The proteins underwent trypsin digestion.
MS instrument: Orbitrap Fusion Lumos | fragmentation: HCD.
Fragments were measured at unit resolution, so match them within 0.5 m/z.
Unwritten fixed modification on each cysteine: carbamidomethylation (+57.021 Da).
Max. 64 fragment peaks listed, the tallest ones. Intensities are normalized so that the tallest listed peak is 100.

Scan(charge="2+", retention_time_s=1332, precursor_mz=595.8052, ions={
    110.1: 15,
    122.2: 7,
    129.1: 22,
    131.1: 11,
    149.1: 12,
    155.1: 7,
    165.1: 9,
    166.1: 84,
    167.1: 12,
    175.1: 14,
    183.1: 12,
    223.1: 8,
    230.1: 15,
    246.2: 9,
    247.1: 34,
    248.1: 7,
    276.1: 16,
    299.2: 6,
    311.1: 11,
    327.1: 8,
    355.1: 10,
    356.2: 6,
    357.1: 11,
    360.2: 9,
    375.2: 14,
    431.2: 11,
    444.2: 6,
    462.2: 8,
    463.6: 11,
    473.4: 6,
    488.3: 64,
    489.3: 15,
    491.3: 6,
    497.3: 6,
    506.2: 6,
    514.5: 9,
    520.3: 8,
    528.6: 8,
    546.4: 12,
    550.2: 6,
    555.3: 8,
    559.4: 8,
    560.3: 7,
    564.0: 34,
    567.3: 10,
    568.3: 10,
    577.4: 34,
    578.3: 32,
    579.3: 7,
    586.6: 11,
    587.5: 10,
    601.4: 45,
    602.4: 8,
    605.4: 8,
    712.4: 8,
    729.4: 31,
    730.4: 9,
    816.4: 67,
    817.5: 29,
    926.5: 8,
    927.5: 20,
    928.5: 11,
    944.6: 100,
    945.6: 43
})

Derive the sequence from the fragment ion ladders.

Given a precursor m/z of 595.8052 and a charge of 2+, the neutral mass equals 1189.596 Da.

Start at 19.018 (water plus a proton) and follow the y series from the C-terminus:
y1 175.1: +156.1 = R
y2 246.2: +71.1 = A
y3 360.2: +114.0 = N
y4 431.2: +71.0 = A
y5 488.3: +57.1 = G
y6 601.4: +113.1 = L/I
y7 729.4: +128.0 = K/Q
y8 816.4: +87.0 = S
y9 944.6: +128.2 = K/Q
Gap from the last y ion to MH+: 246.0 = a gap that fits D + M, or F + V, or M(+15.99) + V (order open)

Stepping through the b ions from the N-terminus, beginning from a proton (1.007):
b2 247.1: +246.1 = a gap that fits D + M, or F + V, or M(+15.99) + V (order open)
b3 375.2: +128.1 = K/Q
b4 462.2: +87.0 = S

So far the sequence reads [gap 246.1](K/Q)S(K/Q)LGANAR, with masses in place of the unread parts. Mass does not tell L from I, so L stands for either.

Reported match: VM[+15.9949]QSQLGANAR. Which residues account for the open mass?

246.1 Da is VM[+15.9949], whose residues add up to 246.104.
Its calculated mass is 1189.587 Da, and the precursor gives 1189.596.

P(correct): 99%
Identified fragments:
ion	m/z
y1	175.1
y2	246.2
y3	360.2
y4	431.2
y5	488.3
y6	601.4
y7	729.4
y8	816.4
y9	944.6
y10++	546.4
b2	247.1
b3	375.2
b4	462.2
y7-NH3	712.4
y9-H2O	926.5
b3-H2O	357.1
b4-H2O	444.2
y9-NH3 or b9-H2O	927.5
y5 13C	489.3
y6 13C	602.4
y7 13C	730.4
y8 13C	817.5